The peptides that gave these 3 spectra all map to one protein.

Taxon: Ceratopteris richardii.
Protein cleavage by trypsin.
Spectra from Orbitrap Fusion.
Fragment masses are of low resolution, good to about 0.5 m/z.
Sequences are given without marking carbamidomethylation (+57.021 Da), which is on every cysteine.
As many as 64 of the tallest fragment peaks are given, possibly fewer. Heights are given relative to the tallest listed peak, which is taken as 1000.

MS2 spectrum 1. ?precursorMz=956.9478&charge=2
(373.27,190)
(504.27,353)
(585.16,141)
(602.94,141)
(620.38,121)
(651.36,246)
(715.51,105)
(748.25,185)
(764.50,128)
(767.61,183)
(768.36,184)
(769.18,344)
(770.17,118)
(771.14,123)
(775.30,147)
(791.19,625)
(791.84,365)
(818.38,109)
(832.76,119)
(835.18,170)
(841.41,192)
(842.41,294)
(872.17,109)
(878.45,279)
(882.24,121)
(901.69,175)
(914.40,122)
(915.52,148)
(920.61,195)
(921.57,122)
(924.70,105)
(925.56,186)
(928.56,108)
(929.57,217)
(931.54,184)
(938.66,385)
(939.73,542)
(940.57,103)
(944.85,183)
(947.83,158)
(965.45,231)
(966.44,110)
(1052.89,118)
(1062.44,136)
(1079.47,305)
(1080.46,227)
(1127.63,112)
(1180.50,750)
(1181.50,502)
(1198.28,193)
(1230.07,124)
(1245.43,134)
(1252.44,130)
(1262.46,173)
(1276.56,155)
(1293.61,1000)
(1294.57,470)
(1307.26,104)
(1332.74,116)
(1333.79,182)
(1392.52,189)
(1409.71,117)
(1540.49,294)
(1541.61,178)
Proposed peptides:
#1 SNGDFVLTNSNLM[+15.9949]MPTR 98%
Peak identities: 1293.61 = y11, 1180.50 = y10, 1181.50 = y10 13C, 1294.57 = y11 13C, 504.27 = y4, 1079.47 = y9, 878.45 = y7, 651.36 = y5, 965.45 = y8, 1080.46 = y9 13C, 373.27 = y3, 1392.52 = b13-NH3 or y12, 1262.46 = b12, 947.83 = p-H2O²⁺, 1276.56 = y11-NH3, 1062.44 = y9-NH3, 764.50 = y6, 620.38 = b6, 1409.71 = b13, 966.44 = y8 13C

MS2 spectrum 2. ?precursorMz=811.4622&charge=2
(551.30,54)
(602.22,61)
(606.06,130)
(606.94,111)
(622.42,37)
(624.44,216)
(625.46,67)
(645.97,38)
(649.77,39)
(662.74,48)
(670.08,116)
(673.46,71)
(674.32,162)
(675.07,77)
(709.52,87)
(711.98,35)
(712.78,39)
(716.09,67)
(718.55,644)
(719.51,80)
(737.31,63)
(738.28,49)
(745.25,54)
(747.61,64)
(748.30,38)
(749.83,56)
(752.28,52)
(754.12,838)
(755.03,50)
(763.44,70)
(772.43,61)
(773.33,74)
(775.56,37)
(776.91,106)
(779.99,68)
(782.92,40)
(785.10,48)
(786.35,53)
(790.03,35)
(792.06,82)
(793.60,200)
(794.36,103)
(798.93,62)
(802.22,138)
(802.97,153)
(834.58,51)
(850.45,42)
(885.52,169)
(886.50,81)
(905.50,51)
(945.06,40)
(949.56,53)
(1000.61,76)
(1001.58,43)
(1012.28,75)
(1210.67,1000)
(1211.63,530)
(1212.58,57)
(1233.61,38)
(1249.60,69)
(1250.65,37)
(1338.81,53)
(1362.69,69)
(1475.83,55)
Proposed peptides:
#1 DAPKPLDLVANDIIK 99%
Peak identities: 1210.67 = y11, 754.12 = y14²⁺, 718.55 = y13²⁺, 1211.63 = y11 13C, 885.52 = y8, 802.22 = p-H2O²⁺, 606.06 = y11²⁺, 670.08 = y12²⁺, 709.52 = y13-H2O²⁺ or a7, 886.50 = y8 13C, 1000.61 = y9, 673.46 = y6, 1249.60 = b12, 1362.69 = b13, 737.31 = b7, 772.43 = y7, 602.22 = y5, 1475.83 = b14, 949.56 = b9, 1338.81 = y12, 1001.58 = y9 13C, 850.45 = b8, 622.42 = b6, 1250.65 = b12 13C

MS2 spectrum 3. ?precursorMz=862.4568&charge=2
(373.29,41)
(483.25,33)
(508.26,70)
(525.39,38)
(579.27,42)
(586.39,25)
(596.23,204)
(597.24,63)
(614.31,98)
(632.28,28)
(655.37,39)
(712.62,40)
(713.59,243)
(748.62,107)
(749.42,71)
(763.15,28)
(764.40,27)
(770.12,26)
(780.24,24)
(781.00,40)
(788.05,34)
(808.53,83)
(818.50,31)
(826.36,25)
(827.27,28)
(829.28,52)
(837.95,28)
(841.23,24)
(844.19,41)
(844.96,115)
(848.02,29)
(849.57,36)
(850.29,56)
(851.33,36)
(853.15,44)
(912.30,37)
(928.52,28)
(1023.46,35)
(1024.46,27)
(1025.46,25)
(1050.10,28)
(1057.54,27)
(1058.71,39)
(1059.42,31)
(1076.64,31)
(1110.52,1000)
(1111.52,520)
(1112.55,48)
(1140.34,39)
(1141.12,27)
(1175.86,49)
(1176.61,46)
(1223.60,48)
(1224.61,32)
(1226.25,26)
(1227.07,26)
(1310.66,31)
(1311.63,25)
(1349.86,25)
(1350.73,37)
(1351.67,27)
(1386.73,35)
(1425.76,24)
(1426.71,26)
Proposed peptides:
#1 NIDASIPTGSIFGIYR 99%
Peak identities: 1110.52 = y10, 1111.52 = y10 13C, 596.23 = b6-H2O, 748.62 = y14²⁺, 614.31 = b6, 508.26 = y4, 1223.60 = y11, 655.37 = y5, 1386.73 = b14, 483.25 = b5-H2O, 1224.61 = y11 13C, 1310.66 = y12, 586.39 = a6, 1311.63 = y12 13C

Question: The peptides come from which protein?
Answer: fructose-bisphosphatase (KP509_15G024400, A0A8T2T5I1).

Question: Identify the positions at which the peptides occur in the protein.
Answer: DAPKPLDLVANDIIK (134-148), NIDASIPTGSIFGIYR (189-204), SNGDFVLTNSNLMMPTR (259-275).

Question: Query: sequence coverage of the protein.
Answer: Coverage 12% (48/408 residues).